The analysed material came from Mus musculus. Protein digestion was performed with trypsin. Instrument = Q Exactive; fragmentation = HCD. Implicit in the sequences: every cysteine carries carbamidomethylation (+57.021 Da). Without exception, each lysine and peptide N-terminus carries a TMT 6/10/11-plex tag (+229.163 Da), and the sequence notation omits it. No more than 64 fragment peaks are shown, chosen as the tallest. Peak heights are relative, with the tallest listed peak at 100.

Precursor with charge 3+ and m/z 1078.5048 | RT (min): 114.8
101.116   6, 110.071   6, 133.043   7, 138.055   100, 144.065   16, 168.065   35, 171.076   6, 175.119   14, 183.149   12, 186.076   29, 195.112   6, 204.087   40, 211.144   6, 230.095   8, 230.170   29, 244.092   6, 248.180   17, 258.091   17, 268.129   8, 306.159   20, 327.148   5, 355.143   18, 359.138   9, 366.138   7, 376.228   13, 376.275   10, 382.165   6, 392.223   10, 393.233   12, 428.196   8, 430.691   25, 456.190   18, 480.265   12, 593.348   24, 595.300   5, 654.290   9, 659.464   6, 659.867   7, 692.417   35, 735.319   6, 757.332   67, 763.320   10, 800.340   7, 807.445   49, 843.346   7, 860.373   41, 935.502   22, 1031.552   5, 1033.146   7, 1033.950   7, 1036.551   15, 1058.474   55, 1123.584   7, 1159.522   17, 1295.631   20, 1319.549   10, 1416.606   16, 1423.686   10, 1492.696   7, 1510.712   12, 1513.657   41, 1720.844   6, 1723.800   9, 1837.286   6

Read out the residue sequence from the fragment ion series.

Since the precursor at m/z 1078.5048 has charge 3+, its neutral mass is 3232.493 Da.

The y ions, taken from the C-terminus, build up from water plus a proton (19.018):
y1 175.119: +156.101 = R
y2 306.159: +131.040 = M
y(n) 763.320: +457.161 = an unresolved gap
y(n) 860.373: +97.053 = P
y(n) 1058.474: +198.101 = a mass that would fit P + T
y(n) 1159.522: +101.048 = T
y(n) 1319.549: +160.027 = C(+57.02)
y(n) 1416.606: +97.057 = P
y(n) 1513.657: +97.051 = P
y(n) 1723.800: +210.143 = a mass that would fit L/I + P
The last y ion falls 1509.70 short of MH+, which corresponds to an unresolved gap

For the b series, read from the N-terminus and start from a proton (1.007):
b1 393.233: +392.226 = Y with the terminal +229.16
b2 480.265: +87.032 = S
b3 593.348: +113.083 = L/I
b4 692.417: +99.069 = V
b5 807.445: +115.028 = D
b6 935.502: +128.057 = Q
b7 1036.551: +101.049 = T
b8 1123.584: +87.033 = S
b10 1295.631: +172.047 = a mass that would fit D + G
b11 1423.686: +128.055 = Q
b12 1510.712: +87.026 = S
b14 1720.844: +210.132 = a mass that would fit L/I + P

Reading, N- to C-terminus: YSLVDQTS<172.047>QS<210.132>PPCT<198.101>P<457.161>MR (unresolved stretches are given as masses). Read L as L or I.

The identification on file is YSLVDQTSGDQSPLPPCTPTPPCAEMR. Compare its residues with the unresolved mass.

GD weighs 172.048, for the gap of 172.047.
PL weighs 210.137, for the gap of 210.132.
PT weighs 198.100, for the gap of 198.101.
PC(cam)AE weighs 457.163, for the gap of 457.161.
Total: 3232.504 Da calculated, 3232.493 Da from the precursor.

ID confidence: 99%
Peak assignments: immonium C(cam) at 133.04 | y1 at 175.12 | internal PL-CO at 183.15 | internal PP at 195.11 | internal PL at 211.14 | internal PC-CO at 230.10 | intact tag at 230.17 | internal DQ at 244.09 | internal PC at 258.09 | y2 at 306.16 | internal PPC at 355.14 | internal PCT at 359.14 | y6²⁺ at 382.17 | b1 at 393.23 | y7²⁺ at 430.69 | internal PPCT at 456.19 | b2 at 480.27 | b3 at 593.35 | internal PPCTPT at 654.29 | b4 at 692.42 | y13²⁺ at 757.33 | y6 at 763.32 | b5 at 807.45 | y7-NH3 at 843.35 | y7 at 860.37 | b6 at 935.50 | b7 at 1036.55 | y9 at 1058.47 | b8 at 1123.58 | y10 at 1159.52 | b10 at 1295.63 | y11 at 1319.55 | y12 at 1416.61 | b11 at 1423.69 | b12 at 1510.71 | y13 at 1513.66 | b14 at 1720.84 | y15 at 1723.80